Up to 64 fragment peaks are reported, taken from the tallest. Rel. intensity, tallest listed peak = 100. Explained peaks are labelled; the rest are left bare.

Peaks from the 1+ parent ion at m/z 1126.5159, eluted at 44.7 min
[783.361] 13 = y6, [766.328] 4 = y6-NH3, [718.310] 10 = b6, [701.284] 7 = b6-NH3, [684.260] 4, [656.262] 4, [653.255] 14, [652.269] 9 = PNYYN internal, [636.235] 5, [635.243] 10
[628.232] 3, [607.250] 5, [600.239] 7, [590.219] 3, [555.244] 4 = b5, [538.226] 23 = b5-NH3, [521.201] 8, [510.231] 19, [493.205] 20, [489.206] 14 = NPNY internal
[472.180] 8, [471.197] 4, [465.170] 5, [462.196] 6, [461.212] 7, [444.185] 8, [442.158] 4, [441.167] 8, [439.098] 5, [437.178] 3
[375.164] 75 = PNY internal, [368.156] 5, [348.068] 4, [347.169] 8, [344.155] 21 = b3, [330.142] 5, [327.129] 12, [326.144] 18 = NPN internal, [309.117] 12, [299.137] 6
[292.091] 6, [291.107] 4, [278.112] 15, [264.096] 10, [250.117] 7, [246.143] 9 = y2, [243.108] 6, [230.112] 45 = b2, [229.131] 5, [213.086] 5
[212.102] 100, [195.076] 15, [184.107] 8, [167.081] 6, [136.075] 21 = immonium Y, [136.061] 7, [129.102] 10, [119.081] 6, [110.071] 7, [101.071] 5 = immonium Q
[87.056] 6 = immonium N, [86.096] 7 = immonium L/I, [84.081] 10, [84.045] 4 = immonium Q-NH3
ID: TQNPNYYNL
ID confidence: very strong
Modified residues: none
Molecular formula: C50H71N13O17
Precursor mass error: -0.4 ppm
Explained intensity: 40%
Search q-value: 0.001

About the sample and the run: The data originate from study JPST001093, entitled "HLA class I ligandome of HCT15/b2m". Species of origin: Homo sapiens. HLA class I complexes immunoprecipitated from cells with W6/32 antibody; bound peptides eluted and analysed by LC-MS/MS on a Q Exactive. No enzymatic digestion preceded the measurement of these peptides. Instrument for these spectra: Q Exactive.